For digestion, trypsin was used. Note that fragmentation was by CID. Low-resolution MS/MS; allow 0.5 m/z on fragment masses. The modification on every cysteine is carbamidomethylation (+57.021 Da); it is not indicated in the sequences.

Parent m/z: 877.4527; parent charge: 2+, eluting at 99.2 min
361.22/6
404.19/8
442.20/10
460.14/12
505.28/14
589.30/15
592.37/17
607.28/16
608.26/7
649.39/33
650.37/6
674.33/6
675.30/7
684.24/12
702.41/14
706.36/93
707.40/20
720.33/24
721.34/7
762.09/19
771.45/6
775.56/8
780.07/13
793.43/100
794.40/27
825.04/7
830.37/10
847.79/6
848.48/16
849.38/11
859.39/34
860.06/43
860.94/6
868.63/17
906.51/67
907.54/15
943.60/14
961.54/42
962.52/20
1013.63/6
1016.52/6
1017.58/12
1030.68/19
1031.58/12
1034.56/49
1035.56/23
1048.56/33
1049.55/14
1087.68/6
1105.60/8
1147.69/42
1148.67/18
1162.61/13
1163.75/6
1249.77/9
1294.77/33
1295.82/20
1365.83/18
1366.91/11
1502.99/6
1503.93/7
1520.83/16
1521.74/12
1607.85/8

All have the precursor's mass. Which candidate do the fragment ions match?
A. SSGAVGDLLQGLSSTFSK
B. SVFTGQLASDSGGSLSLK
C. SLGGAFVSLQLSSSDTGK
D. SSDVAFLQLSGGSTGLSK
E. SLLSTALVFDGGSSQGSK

D, peptide SSDVAFLQLSGGSTGLSK. b and y ions matched to peaks: 4 for A, 3 for B, 4 for C, 22 for D and 5 for E.

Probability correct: 99%
Explained peaks:
793.43: y(9)
706.36: y(8)
906.51: y(10)
1034.56: y(11)
961.54: b(9)
1147.69: y(12)
1294.77: y(13)
1048.56: b(10)
649.39: y(7)
794.40: y(9) iso1
720.33: b(7)
1035.56: y(11) iso1
707.40: y(8) iso1
962.52: b(9) iso1
1295.82: y(13) iso1
1148.67: y(12) iso1
1365.83: y(14)
868.63: parent-H2O(2+)
592.37: y(6)
848.48: b(8)
607.28: b(6)
1520.83: b(16)
907.54: y(10) iso1
589.30: b(6)-H2O
943.60: b(9)-H2O
505.28: y(5)
1049.55: b(10) iso1
702.41: b(7)-H2O
1162.61: b(12)
1521.74: b(16) iso1
460.14: b(5)
1017.58: y(11)-NH3
849.38: b(8) iso1
1366.91: y(14) iso1
830.37: b(8)-H2O
442.20: b(5)-H2O
1249.77: b(13)
404.19: y(4)
1607.85: b(17)
1105.60: b(11)
721.34: b(7) iso1
608.26: b(6) iso1
825.04: y(17)-H2O(2+)
674.33: y(14)-H2O(2+)
361.22: a(4)
1163.75: b(12) iso1
1087.68: b(11)-H2O
650.37: y(7) iso1
1016.52: y(11)-H2O